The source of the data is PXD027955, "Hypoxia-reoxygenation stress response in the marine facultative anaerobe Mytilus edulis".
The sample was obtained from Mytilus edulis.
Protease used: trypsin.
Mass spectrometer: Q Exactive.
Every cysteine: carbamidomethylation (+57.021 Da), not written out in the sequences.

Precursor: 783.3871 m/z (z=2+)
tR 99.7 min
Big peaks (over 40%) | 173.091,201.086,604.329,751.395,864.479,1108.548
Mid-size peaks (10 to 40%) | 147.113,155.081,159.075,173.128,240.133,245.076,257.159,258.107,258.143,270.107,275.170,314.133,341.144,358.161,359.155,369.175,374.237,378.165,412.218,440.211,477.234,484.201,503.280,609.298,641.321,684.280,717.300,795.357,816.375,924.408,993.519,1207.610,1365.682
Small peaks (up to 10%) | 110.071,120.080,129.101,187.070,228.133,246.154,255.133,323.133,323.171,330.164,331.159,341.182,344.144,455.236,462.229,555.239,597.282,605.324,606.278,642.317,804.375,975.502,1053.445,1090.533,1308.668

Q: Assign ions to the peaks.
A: y1 147.113; y2 275.170; y3 374.237; y4 503.280; y5 604.329; y6 751.395; y7 864.479; y8 993.519; y9 1108.548; y10 1207.610; y11 1308.668; y12 1365.682; b2 201.086; b3 258.107; b4 359.155; y1-H2O 129.101; y2-H2O 257.159; y2-NH3 258.143; y8-H2O 975.502; y9-H2O 1090.533; b4-H2O 341.144; b5-H2O 440.211; b6-H2O 555.239; b7-H2O 684.280; a2 173.091; a4 331.159; GT internal 159.075; EG internal 187.070; VQ internal 228.133; DE internal 245.076; TEV internal 330.164; VDE internal 344.144; DEI internal 358.161; FTE internal 378.165; FTEV internal 477.234; immonium F 120.080

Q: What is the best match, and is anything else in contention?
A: AEGTVDEIFTEVQK
Chance of being right: 99%
Likely interfering peptide: AFVHWYVGEGM[Oxidation]EEGEFSEAR [z=3] - y2 246.154; b4 455.236; y4 462.229; y5 609.298; b5 641.321; y7 795.357; b6 804.375; y8 924.408; y9 1053.445